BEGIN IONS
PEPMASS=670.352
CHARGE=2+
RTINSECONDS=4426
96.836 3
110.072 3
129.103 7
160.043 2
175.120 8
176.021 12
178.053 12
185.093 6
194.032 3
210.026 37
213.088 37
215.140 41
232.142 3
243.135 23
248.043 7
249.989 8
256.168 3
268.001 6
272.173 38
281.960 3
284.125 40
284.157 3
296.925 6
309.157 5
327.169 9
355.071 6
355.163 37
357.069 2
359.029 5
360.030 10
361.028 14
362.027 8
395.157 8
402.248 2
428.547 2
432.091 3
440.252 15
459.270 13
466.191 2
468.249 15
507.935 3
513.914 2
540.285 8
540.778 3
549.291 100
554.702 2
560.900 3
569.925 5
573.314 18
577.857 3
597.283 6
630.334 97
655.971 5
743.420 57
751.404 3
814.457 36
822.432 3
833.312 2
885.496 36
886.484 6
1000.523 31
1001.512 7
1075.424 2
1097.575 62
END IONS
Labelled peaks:
  175.120 y1 +R
  232.142 y2 +G
  402.248 y4 +GL
  459.270 y5 +G
  573.314 y6 +N
  630.334 y7 +G
  743.420 y8 +L
  814.457 y9 +A
  885.496 y10 +A
  1000.523 y11 +D
  1097.575 y12 +P
  549.291 y12^2
  243.135 b2 +LE
  540.285 y12-H2O^2
  540.778 y12-NH3^2
  215.140 a2
  185.093 PD-CO internal
  213.088 PD internal
  256.168 AAL internal
  284.125 PDA internal
  355.163 PDAA internal
  468.249 PDAAL internal
ID: LEPDAALGNGGLGR
Estimated confidence: secure
Modifications: none; Matched intensity: 70%; Residues the ladder does not order: L1-E2, G11-L12

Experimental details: Proteins were proteolysed with trypsin. Mass spectrometer used: Q Exactive.